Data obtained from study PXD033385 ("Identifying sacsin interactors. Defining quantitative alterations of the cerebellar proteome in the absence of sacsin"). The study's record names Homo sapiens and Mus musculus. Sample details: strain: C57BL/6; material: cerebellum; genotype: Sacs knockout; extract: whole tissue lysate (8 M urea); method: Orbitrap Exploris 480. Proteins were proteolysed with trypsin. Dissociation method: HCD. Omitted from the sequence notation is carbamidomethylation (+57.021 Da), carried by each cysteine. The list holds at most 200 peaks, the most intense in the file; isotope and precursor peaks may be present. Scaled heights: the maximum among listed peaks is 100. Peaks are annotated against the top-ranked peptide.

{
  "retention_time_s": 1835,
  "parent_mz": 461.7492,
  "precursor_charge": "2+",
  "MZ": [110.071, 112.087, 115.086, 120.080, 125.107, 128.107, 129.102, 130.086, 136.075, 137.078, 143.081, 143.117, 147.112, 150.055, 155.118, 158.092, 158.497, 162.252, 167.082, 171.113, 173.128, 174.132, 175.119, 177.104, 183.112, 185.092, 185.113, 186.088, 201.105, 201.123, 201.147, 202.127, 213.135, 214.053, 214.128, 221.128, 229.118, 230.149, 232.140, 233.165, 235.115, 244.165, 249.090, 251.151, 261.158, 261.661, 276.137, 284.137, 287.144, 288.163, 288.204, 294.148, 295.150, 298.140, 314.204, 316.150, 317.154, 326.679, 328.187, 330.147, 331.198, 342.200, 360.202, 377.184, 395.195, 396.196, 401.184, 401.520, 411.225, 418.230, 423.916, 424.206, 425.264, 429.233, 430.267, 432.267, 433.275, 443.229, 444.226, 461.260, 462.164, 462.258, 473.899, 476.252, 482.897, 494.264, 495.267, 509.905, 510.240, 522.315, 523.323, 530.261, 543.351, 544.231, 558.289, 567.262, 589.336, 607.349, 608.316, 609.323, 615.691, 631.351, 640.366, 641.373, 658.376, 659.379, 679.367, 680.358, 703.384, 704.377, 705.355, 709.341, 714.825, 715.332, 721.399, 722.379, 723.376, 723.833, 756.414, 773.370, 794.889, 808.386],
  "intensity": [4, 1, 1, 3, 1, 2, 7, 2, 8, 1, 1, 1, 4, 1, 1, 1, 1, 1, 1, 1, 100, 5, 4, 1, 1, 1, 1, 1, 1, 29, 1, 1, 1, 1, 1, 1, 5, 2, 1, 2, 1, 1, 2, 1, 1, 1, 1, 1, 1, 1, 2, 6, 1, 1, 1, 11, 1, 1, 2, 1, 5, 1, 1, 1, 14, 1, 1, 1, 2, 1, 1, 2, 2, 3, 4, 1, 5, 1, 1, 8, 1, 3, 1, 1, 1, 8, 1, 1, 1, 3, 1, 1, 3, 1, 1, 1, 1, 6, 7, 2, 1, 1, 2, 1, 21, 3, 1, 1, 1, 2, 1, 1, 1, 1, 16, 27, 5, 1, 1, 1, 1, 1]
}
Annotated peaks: 147.112 (y1) | 294.148 (y2) | 395.195 (y3) | 494.264 (y4) | 607.349 (y5) | 722.379 (y6) | 418.230 (y7^2+) | 201.123 (b2) | 316.150 (b3) | 429.233 (b4) | 129.102 (y1-H2O) | 130.086 (y1-NH3) | 230.149 (y2-CH4SO) | 276.137 (y2-H2O) | 331.198 (y3-CH4SO) | 377.184 (y3-H2O) | 430.267 (y4-CH4SO) | 476.252 (y4-H2O) | 543.351 (y5-CH4SO) | 589.336 (y5-H2O) | 658.376 (y6-CH4SO) | 705.355 (y6-NH3) | 183.112 (b2-H2O) | 298.140 (b3-H2O) | 411.225 (b4-H2O) | 173.128 (a2) | 229.118 (int(LD)) | 249.090 (int(TM(+15.99))) | 328.187 (int(DLV)) | 342.200 (int(LDL)) | 174.132 (a2 M+1) | 202.127 (b2 M+1) | 295.150 (y2 M+1) | 317.154 (b3 M+1) | 396.196 (y3 M+1) | 495.267 (y4 M+1) | 659.379 (y6-CH4SO M+1) | 723.376 (y6 M+1)
Candidates:
* SLDLVTM(+15.99)K	99%
Formula: C39H71N9O14S | Theoretical neutral mass: 921.4841 Da | Mass error: -0.3 ppm | Intensity explained: 71% | Cleavages seen: 7 of 7 | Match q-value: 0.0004 | Neutral mass: 921.484 Da | Order not fixed by the main ion series: none